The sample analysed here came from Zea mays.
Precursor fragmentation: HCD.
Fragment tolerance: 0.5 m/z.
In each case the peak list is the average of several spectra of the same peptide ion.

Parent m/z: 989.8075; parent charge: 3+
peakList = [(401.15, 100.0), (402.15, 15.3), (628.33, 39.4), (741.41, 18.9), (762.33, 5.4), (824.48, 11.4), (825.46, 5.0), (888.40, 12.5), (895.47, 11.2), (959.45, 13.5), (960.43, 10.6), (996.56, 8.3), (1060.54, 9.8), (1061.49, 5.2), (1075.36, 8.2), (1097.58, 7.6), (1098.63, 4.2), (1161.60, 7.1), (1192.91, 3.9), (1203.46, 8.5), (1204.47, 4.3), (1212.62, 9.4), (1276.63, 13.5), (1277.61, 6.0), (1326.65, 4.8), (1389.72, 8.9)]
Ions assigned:
y3 401.15
y6 628.33
y7 741.41
y8 888.40
y9 959.45
y10 1060.54
y11 1161.60
y12 1276.63
y13 1389.72
y3 isotope 402.15
y9 isotope 960.43
y10 isotope 1061.49
y12 isotope 1277.61
Ranked matches:
1. YIPSNTFSYYDQVLDTTAM(ox)LGAVPER 90%
Calculated mass: 2966.4008 Da
Bonds covered: 9 of 25
Residues the ladder does not order: Y1-V13, G21-V23, P24-R26